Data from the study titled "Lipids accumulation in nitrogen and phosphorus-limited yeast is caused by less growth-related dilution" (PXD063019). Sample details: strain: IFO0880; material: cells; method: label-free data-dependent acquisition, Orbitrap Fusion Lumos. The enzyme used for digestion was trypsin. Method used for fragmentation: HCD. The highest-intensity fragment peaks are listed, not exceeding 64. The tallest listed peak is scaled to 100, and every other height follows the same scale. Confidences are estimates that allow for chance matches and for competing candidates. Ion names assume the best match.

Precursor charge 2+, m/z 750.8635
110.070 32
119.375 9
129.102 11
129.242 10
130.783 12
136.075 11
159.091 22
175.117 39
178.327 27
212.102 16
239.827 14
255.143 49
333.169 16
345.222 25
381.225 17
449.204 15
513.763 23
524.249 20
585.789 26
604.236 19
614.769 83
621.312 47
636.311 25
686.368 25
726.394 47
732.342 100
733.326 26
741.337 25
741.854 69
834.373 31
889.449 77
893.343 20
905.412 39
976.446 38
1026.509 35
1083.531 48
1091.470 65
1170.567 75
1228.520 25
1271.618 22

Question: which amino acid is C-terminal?
R (arginine).

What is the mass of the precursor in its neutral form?
1499.712 Da, obtained as 2 × (m/z − 1.00728).

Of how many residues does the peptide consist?
13 residues long.

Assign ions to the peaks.
110.070 imm H | 136.075 imm Y | 175.117 y(1) | 212.102 b(3)-18 | 513.763 y(7)^2 | 585.789 y(9)^2 | 636.311 y(10)^2 | 726.394 y(5) | 741.854 parent-18^2 | 889.449 y(6) | 1026.509 y(7) | 1083.531 y(8) | 1170.567 y(9) | 1271.618 y(10)

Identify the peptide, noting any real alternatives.
1. GTATSGHYFIYQR, 99%

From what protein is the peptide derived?
ubiquitinyl hydrolase 1 (RHTO0S_14e03224g, A0A061BK69, Rhodotorula toruloides), residues 1471 to 1483; the same sequence is also encoded elsewhere (other genes: 3).

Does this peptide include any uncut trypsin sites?
Missed cleavages: none.

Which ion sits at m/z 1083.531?
At m/z 1083.531 the ion is y(8), which denotes the last 8 residues (GHYFIYQR), charge 1+.